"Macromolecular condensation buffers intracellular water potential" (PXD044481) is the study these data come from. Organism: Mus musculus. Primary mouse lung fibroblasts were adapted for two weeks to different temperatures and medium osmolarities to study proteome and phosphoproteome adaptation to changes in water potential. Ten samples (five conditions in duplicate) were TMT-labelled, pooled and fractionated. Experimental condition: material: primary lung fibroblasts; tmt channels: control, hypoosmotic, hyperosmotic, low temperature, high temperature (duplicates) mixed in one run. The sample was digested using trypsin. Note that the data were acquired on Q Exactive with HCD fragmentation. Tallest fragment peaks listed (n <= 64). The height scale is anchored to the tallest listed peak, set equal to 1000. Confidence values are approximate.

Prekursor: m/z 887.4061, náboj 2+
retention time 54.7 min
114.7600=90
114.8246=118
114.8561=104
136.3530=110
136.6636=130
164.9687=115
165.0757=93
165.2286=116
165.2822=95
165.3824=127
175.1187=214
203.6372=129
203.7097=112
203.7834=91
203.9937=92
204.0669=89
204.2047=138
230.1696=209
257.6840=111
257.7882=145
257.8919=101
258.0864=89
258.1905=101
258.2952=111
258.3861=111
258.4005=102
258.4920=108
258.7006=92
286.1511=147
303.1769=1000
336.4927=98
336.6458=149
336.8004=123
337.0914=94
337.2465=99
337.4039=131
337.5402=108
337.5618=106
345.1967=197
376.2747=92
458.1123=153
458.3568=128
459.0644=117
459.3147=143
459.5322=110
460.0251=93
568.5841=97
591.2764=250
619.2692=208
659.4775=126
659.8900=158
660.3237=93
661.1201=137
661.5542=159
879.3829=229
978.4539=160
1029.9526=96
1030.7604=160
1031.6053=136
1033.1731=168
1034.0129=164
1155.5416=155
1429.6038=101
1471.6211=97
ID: [TMT6plex]-DNC[Carbamidomethyl]PYVYNTDQR (confidence 99%)
Modified residues: a TMT 6/10/11-plex tag on the N-terminus and carbamidomethylation on C3
Precursor mass error: -0.8 ppm
Share of listed intensity explained: 33%
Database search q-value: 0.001
Protein's organism: Mus musculus
Observed mass: 1772.798 Da
Fragment assignments: {"y1": 175.1187, "y2": 303.1769, "y9": 1155.5416, "y11": 1429.6038, "b1": 345.1967, "b3": 619.2692, "b5": 879.3829, "b6": 978.4539, "b10": 1471.6211, "y2-NH3": 286.1511, "a3": 591.2764, "cleaved tag": 230.1696}